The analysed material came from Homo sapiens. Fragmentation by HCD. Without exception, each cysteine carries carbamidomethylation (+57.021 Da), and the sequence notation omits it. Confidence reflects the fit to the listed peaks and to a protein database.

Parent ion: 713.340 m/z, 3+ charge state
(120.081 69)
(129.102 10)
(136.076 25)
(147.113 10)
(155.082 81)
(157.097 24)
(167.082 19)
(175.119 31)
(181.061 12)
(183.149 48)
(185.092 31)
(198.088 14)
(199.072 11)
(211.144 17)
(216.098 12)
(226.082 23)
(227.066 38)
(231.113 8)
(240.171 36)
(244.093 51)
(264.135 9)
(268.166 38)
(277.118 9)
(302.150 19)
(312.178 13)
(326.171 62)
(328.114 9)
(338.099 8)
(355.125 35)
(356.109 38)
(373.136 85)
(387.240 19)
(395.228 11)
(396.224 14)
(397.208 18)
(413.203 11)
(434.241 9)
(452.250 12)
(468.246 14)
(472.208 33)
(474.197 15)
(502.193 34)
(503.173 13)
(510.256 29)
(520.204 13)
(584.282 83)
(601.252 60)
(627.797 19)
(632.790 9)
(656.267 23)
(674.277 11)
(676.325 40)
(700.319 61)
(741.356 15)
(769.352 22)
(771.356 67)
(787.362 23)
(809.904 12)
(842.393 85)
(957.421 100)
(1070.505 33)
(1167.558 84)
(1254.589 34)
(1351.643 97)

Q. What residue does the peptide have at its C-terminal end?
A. It is arginine (R).

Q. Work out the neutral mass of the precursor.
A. The m/z less the proton mass (1.00728), all multiplied by 3, is 2136.998 Da.

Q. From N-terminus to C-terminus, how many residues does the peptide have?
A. It has 19 residues.

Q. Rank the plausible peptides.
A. QDEFPGIPSPLDAAVECHR
Confidence: 0.99

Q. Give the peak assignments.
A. 120.081 [immonium F]; 155.082 [internal PG]; 157.097 [internal PS-CO]; 167.082 [internal PS-H2O]; 175.119 [y1]; 183.149 [internal IP-CO]; 185.092 [internal PS]; 211.144 [internal IP]; 216.098 [a2]; 226.082 [b2-H2O]; 227.066 [b2-NH3]; 244.093 [b2]; 268.166 [internal PGI]; 277.118 [internal EF]; 302.150 [internal FPG]; 312.178 [y2]; 326.171 [internal PLD]; 355.125 [b3-H2O]; 356.109 [b3-NH3]; 373.136 [b3]; 395.228 [internal IPSP]; 397.208 [internal PLDA]; 413.203 [internal SPLD]; 452.250 [internal PGIPS]; 468.246 [internal PLDAA]; 472.208 [y3]; 502.193 [b4-H2O]; 503.173 [b4-NH3]; 510.256 [internal PSPLD]; 520.204 [b4]; 584.282 [y10++]; 601.252 [y4]; 627.797 [y11++]; 656.267 [b6-H2O]; 674.277 [b6]; 676.325 [y12++]; 700.319 [y5]; 769.352 [b7-H2O]; 771.356 [y6]; 787.362 [b7]; 809.904 [y15++]; 842.393 [y7]; 957.421 [y8]; 1070.505 [y9]; 1167.558 [y10]; 1254.589 [y11]; 1351.643 [y12]

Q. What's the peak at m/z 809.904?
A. The peak at m/z 809.904 comes from y15++, that is, the last 15 residues (PGIPSPLDAAVECHR), charge 2+.

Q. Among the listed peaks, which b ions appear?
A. b2, b3, b4, b6 and b7.

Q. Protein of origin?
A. Hemopexin (HPX, P02790), residues 133 to 151.